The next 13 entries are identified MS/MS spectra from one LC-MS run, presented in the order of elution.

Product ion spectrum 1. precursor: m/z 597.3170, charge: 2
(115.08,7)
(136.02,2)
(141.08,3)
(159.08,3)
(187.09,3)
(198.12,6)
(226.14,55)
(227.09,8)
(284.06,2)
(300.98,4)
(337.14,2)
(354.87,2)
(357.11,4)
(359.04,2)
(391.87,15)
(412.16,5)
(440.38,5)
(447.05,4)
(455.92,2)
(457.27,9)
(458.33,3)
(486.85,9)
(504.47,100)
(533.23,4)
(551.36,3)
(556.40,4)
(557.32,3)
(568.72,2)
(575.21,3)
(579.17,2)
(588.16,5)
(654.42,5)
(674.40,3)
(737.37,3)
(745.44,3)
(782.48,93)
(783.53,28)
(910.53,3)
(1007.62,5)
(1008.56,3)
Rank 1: GEPQPEVPGRK, probability 0.99
Chemical formula: C51H84N16O17
Protein match: DUF2089 domain-containing protein (Ccel_0253, B8I560)
Location: 89-99
Species: Ruminiclostridium cellulolyticum
Order taken from the database: G1-E2, P5-E6, P8-K11
Interpreted peaks: 457.27 (y(4)) | 556.40 (y(5)) | 782.48 (y(7)) | 391.87 (y(7)²⁺) | 910.53 (y(8)) | 455.92 (y(8)²⁺) | 1007.62 (y(9)) | 504.47 (y(9)²⁺) | 187.09 (b(2)) | 284.06 (b(3)) | 412.16 (b(4)) | 737.37 (b(7)) | 440.38 (y(4)-NH3) | 159.08 (a(2)) | 458.33 (y(4)+i) | 783.53 (y(7)+i) | 1008.56 (y(9)+i)

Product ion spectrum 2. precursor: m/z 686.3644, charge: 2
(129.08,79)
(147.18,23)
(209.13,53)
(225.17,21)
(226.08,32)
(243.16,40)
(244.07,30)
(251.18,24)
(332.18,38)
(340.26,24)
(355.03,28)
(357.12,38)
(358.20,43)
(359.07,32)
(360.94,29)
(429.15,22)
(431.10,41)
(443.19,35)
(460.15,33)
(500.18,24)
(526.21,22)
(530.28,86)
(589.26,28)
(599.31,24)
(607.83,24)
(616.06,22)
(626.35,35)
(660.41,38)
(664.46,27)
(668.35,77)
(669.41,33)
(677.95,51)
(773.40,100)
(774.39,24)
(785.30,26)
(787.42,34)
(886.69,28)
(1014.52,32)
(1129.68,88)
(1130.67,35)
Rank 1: NKDQILAEQNAK, probability 0.99
Chemical formula: C57H98N18O21
Protein match: Large ribosomal subunit protein uL22 (rplV, B8I7Y4)
Location: 14-25
Species: Ruminiclostridium cellulolyticum
Order taken from the database: N1-K2, N10-A11
Interpreted peaks: 147.18 (y(1)) | 332.18 (y(3)) | 460.15 (y(4)) | 589.26 (y(5)) | 660.41 (y(6)) | 773.40 (y(7)) | 886.69 (y(8)) | 1014.52 (y(9)) | 1129.68 (y(10)) | 243.16 (b(2)) | 358.20 (b(3)) | 599.31 (b(5)) | 129.08 (y(1)-H2O) | 225.17 (b(2)-H2O) | 226.08 (b(2)-NH3) | 340.26 (b(3)-H2O) | 774.39 (y(7)+i) | 1130.67 (y(10)+i)

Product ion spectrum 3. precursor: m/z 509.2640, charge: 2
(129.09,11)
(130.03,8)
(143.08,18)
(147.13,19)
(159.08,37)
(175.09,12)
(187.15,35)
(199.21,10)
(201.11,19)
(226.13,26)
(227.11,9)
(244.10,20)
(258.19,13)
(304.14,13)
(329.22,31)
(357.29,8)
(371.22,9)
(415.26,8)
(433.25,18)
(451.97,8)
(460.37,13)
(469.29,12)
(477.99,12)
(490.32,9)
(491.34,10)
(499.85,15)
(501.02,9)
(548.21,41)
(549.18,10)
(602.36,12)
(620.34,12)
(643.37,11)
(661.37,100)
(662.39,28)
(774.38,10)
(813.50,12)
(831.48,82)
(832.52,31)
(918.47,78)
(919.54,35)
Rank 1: VSGILDEER, probability 0.99
Chemical formula: C42H72N12O17
Protein match: Formate acetyltransferase (Ccel_2582, B8I6R8)
Location: 50-58
Species: Ruminiclostridium cellulolyticum
Order taken from the database: none
Interpreted peaks: 175.09 (y(1)) | 304.14 (y(2)) | 433.25 (y(3)) | 548.21 (y(4)) | 661.37 (y(5)) | 774.38 (y(6)) | 831.48 (y(7)) | 918.47 (y(8)) | 187.15 (b(2)) | 244.10 (b(3)) | 357.29 (b(4)) | 415.26 (y(3)-H2O) | 643.37 (y(5)-H2O) | 226.13 (b(3)-H2O) | 159.08 (a(2)) | 549.18 (y(4)+i) | 662.39 (y(5)+i) | 832.52 (y(7)+i) | 919.54 (y(8)+i)

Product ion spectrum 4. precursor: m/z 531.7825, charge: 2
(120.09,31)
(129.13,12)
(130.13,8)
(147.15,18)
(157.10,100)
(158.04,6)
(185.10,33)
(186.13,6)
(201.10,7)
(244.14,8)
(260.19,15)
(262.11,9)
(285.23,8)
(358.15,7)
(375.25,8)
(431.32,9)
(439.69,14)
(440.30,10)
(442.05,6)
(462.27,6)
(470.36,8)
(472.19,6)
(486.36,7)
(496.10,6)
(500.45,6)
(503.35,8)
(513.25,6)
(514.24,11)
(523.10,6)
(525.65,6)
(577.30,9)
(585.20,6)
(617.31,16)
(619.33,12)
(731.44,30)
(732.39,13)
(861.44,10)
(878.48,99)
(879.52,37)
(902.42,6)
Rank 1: AIFNNQDIK, probability 0.99
Chemical formula: C47H75N13O15
Protein match: Peptidase S8 and S53 subtilisin kexin sedolisin (Ccel_3196, B8I0G0)
Location: 58-66
Species: Ruminiclostridium cellulolyticum
Order taken from the database: A1-I2
Interpreted peaks: 147.15 (y(1)) | 260.19 (y(2)) | 375.25 (y(3)) | 503.35 (y(4)) | 617.31 (y(5)) | 731.44 (y(6)) | 878.48 (y(7)) | 439.69 (y(7)²⁺) | 185.10 (b(2)) | 129.13 (y(1)-H2O) | 358.15 (y(3)-NH3) | 486.36 (y(4)-NH3) | 861.44 (y(7)-NH3) | 157.10 (a(2)) | 120.09 (imm. F) | 732.39 (y(6)+i) | 879.52 (y(7)+i)

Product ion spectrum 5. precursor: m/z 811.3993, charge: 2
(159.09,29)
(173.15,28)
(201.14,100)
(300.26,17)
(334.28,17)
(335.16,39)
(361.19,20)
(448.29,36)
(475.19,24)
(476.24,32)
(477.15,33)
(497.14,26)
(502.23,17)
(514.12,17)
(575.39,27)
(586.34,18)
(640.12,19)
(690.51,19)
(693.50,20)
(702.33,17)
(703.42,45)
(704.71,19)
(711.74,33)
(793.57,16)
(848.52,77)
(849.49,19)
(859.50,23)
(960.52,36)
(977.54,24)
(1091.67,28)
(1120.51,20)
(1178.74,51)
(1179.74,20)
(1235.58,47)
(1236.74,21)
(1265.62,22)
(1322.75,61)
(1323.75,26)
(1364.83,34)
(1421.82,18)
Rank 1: AEVGSSNEGTLELSTK, probability 0.99
Chemical formula: C66H112N18O29
Protein match: Inclusion body protein (Ccel_2148, B8I458)
Location: 41-56
Species: Ruminiclostridium cellulolyticum
Order taken from the database: A1-E2, G9-T10, L11-E12, S14-K16
Interpreted peaks: 335.16 (y(3)) | 448.29 (y(4)) | 690.51 (y(6)) | 848.52 (y(8)) | 977.54 (y(9)) | 1091.67 (y(10)) | 1178.74 (y(11)) | 1265.62 (y(12)) | 1322.75 (y(13)) | 1421.82 (y(14)) | 711.74 (y(14)²⁺) | 201.14 (b(2)) | 300.26 (b(3)) | 960.52 (y(9)-NH3) | 173.15 (a(2)) | 849.49 (y(8)+i) | 1179.74 (y(11)+i) | 1323.75 (y(13)+i)

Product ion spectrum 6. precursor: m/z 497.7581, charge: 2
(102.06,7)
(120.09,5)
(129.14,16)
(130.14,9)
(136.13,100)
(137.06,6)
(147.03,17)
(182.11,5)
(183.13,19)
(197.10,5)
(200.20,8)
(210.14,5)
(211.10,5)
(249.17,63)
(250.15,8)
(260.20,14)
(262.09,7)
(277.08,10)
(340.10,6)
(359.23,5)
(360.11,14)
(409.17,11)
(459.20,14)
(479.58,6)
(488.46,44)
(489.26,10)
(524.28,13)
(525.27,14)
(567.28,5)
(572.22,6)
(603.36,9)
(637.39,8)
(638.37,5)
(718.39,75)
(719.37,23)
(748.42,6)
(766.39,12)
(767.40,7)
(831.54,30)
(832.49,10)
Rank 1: YLDDEVIK, probability 0.99
Chemical formula: C45H71N9O16
Protein match: Phosphoglucosamine mutase (glmM, B8I0I6)
Location: 387-394
Species: Ruminiclostridium cellulolyticum
Order taken from the database: none
Interpreted peaks: 147.03 (y(1)) | 260.20 (y(2)) | 359.23 (y(3)) | 488.46 (y(4)) | 603.36 (y(5)) | 718.39 (y(6)) | 360.11 (y(6)²⁺) | 831.54 (y(7)) | 277.08 (b(2)) | 129.14 (y(1)-H2O) | 249.17 (a(2)) | 719.37 (y(6)+i) | 832.49 (y(7)+i)

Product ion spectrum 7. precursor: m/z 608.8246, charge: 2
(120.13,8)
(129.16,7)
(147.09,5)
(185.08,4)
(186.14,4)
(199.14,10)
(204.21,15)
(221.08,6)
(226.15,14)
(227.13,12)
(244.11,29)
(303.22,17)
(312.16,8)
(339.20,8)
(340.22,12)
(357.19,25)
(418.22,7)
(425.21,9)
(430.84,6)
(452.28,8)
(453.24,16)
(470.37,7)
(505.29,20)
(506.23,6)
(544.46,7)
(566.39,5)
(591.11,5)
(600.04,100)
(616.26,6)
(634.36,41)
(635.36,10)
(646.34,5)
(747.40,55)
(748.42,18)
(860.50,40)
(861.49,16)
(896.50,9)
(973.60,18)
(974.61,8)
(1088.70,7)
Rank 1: QDILLESDVGK, probability 0.99
Chemical formula: C52H89N13O20
Protein match: histidine kinase (Ccel_1891, B8I396)
Location: 481-491
Species: Ruminiclostridium cellulolyticum
Order taken from the database: none
Interpreted peaks: 147.09 (y(1)) | 204.21 (y(2)) | 303.22 (y(3)) | 418.22 (y(4)) | 505.29 (y(5)) | 634.36 (y(6)) | 747.40 (y(7)) | 860.50 (y(8)) | 430.84 (y(8)²⁺) | 973.60 (y(9)) | 1088.70 (y(10)) | 244.11 (b(2)) | 357.19 (b(3)) | 470.37 (b(4)) | 129.16 (y(1)-H2O) | 186.14 (y(2)-H2O) | 616.26 (y(6)-H2O) | 226.15 (b(2)-H2O) | 339.20 (b(3)-H2O) | 340.22 (b(3)-NH3) | 452.28 (b(4)-H2O) | 453.24 (b(4)-NH3) | 566.39 (b(5)-NH3) | 896.50 (b(8)-H2O) | 600.04 (prec-H2O²⁺) | 506.23 (y(5)+i) | 635.36 (y(6)+i) | 748.42 (y(7)+i) | 861.49 (y(8)+i) | 974.61 (y(9)+i)

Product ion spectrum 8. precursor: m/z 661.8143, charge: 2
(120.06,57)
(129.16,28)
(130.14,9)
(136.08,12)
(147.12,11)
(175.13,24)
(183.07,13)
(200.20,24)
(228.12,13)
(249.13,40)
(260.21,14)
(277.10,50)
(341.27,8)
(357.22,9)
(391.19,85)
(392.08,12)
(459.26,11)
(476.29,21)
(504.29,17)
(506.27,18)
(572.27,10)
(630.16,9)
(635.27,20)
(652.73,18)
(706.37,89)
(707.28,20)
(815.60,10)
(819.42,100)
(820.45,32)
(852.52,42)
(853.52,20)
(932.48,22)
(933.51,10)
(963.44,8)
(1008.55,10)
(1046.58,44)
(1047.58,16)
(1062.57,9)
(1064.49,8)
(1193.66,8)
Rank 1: FENILAEDTDR, probability 0.99
Chemical formula: C56H87N15O22
Protein match: TPR repeat-containing protein (Ccel_3444, B8I1U7)
Location: 85-95
Species: Ruminiclostridium cellulolyticum
Order taken from the database: F1-E2, N3-I4, D8-D10
Interpreted peaks: 175.13 (y(1)) | 506.27 (y(4)) | 635.27 (y(5)) | 706.37 (y(6)) | 819.42 (y(7)) | 1046.58 (y(9)) | 277.10 (b(2)) | 504.29 (b(4)) | 249.13 (a(2)) | 476.29 (a(4)) | 391.19 (y(3) or b(3)) | 932.48 (y(8) or b(8)) | 652.73 (prec-H2O²⁺) | 707.28 (y(6)+i) | 820.45 (y(7)+i) | 1047.58 (y(9)+i)

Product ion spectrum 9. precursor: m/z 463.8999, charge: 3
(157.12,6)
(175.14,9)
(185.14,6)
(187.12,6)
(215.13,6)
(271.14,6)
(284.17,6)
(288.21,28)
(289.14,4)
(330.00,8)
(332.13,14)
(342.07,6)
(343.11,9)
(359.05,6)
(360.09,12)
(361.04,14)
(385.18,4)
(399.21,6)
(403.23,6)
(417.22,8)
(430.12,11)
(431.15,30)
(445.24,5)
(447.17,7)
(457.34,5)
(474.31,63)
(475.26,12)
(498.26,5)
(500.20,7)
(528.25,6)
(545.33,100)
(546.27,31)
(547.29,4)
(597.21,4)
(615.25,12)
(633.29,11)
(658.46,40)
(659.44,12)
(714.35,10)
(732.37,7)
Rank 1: TDDVDSVIAGELR, probability 0.99
Chemical formula: C57H96N16O24
Protein match: Peptidase M16 domain protein (Ccel_2447, B8I611)
Location: 412-424
Species: Ruminiclostridium cellulolyticum
Order taken from the database: T1-D3, D5-S6
Interpreted peaks: 175.14 (y(1)) | 288.21 (y(2)) | 417.22 (y(3)) | 474.31 (y(4)) | 545.33 (y(5)) | 658.46 (y(6)) | 330.00 (y(6)²⁺) | 332.13 (b(3)) | 431.15 (b(4)) | 633.29 (b(6)) | 732.37 (b(7)) | 157.12 (y(1)-H2O) | 399.21 (y(3)-H2O) | 457.34 (y(4)-NH3) | 615.25 (b(6)-H2O) | 714.35 (b(7)-H2O) | 403.23 (a(4)) | 475.26 (y(4)+i) | 659.44 (y(6)+i)

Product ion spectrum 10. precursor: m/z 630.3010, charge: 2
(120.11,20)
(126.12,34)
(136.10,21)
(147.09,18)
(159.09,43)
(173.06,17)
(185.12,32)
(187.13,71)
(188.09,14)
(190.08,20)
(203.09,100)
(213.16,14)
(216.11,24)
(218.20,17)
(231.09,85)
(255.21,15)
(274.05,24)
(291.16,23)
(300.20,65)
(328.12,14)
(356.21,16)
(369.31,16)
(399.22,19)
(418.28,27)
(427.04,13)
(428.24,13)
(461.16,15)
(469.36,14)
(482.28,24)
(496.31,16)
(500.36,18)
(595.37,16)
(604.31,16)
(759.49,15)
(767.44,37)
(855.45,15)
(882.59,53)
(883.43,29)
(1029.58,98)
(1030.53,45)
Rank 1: TEFDYWSIAK, probability 0.99
Chemical formula: C60H82N12O18
Protein match: Uncharacterized protein (Ccel_2789, B8I7L6)
Location: 127-136
Species: Ruminiclostridium cellulolyticum
Order taken from the database: T1-E2, S7-I8
Interpreted peaks: 147.09 (y(1)) | 218.20 (y(2)) | 418.28 (y(4)) | 604.31 (y(5)) | 767.44 (y(6)) | 882.59 (y(7)) | 1029.58 (y(8)) | 231.09 (b(2)) | 213.16 (b(2)-H2O) | 203.09 (a(2)) | 120.11 (imm. F) | 136.10 (imm. Y) | 159.09 (imm. W) | 883.43 (y(7)+i) | 1030.53 (y(8)+i)

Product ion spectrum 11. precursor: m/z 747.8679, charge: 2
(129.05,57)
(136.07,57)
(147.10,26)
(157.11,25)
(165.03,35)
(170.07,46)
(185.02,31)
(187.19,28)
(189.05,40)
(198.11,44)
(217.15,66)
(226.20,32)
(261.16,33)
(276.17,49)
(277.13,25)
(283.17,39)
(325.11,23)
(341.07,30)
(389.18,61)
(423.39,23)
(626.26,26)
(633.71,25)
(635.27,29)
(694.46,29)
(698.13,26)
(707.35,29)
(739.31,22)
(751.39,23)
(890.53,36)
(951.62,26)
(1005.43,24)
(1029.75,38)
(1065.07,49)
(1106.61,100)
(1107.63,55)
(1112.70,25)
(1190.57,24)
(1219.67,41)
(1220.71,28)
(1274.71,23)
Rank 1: M[+15.9949]QITDAIADMLTR, probability 0.99
Chemical formula: C61H107N17O22S2
Protein match: Small ribosomal subunit protein uS8 (rpsH, B8I7Z3)
Location: 1-13
Species: Ruminiclostridium cellulolyticum
Order taken from the database: M1-Q2, A6-A8, D9-R13
Interpreted peaks: 635.27 (y(5)) | 890.53 (y(8)) | 1005.43 (y(9)) | 1106.61 (y(10)) | 1219.67 (y(11)) | 389.18 (b(3)) | 157.11 (y(1)-H2O) | 276.17 (y(2) or b(2)) | 1107.63 (y(10)+i) | 1220.71 (y(11)+i)

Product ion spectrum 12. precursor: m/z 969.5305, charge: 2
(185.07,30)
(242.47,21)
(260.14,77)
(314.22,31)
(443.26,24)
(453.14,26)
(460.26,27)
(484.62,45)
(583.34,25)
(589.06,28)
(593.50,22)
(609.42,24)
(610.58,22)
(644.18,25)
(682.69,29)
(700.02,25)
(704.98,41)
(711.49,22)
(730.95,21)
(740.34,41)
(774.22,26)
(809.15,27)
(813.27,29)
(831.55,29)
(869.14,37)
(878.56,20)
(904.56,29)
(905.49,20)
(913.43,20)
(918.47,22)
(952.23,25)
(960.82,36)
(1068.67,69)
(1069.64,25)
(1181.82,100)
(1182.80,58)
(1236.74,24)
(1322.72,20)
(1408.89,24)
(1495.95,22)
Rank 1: LAEESNILTHQIESILK, probability 0.99
Chemical formula: C85H144N22O29
Protein match: Methyl-accepting chemotaxis sensory transducer (Ccel_2886, B8I880)
Location: 359-375
Species: Ruminiclostridium cellulolyticum
Order taken from the database: H10-Q11, S14-I15, L16-K17
Interpreted peaks: 260.14 (y(2)) | 460.26 (y(4)) | 589.06 (y(5)) | 484.62 (y(8)²⁺) | 1068.67 (y(9)) | 1181.82 (y(10)) | 1408.89 (y(12)) | 704.98 (y(12)²⁺) | 1495.95 (y(13)) | 913.43 (y(16)²⁺) | 185.07 (b(2)) | 314.22 (b(3)) | 443.26 (b(4)) | 644.18 (b(6)) | 1236.74 (b(11)) | 740.34 (b(7)-NH3) | 813.27 (y(14)²⁺ or y(7)-NH3) | 960.82 (prec-H2O²⁺) | 1069.64 (y(9)+i) | 1182.80 (y(10)+i)

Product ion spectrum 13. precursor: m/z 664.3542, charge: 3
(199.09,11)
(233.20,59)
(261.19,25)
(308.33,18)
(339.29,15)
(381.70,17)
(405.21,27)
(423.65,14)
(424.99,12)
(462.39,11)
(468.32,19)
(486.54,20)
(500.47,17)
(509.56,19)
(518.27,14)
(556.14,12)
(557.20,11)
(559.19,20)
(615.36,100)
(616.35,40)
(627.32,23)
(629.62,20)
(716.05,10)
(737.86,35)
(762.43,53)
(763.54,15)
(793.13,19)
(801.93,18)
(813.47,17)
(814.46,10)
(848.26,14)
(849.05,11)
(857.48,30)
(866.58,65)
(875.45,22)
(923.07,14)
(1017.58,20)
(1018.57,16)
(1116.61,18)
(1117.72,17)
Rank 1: GNPNKYITEVLFPIKEE, probability 0.90
Chemical formula: C92H143N21O28
Protein match: Transcription activator effector binding (Ccel_3263, B8I0Z6)
Location: 135-151
Species: Ruminiclostridium cellulolyticum
Order taken from the database: G1-E9, K15-E17
Interpreted peaks: 405.21 (y(3)) | 518.27 (y(4)) | 615.36 (y(5)) | 308.33 (y(5)²⁺) | 762.43 (y(6)) | 381.70 (y(6)²⁺) | 875.45 (y(7)) | 1017.58 (b(9)) | 509.56 (b(9)²⁺) | 1116.61 (b(10)) | 559.19 (b(10)²⁺) | 737.86 (b(13)²⁺) | 500.47 (b(9)-H2O²⁺) | 616.35 (y(5)+i) | 763.54 (y(6)+i) | 1018.57 (b(9)+i)

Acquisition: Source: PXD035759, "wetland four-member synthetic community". Experimental condition: organism: Ruminiclostridium cellulolyticum + Desulfovibrio vulgaris + Methanospirillum hungatei + Methanosaeta concilii; strain: H10 + Hildenborough + JF-1 + GP6; material: cells (quad-culture cell pellet); medium: modified VM medium with 10 g/L cellulose. Enzyme used for proteolysis: trypsin. The peptide ions were fragmented by HCD; the mass spectrometer was LTQ Orbitrap Elite. The fragment scans are low resolution (about ±0.5 m/z).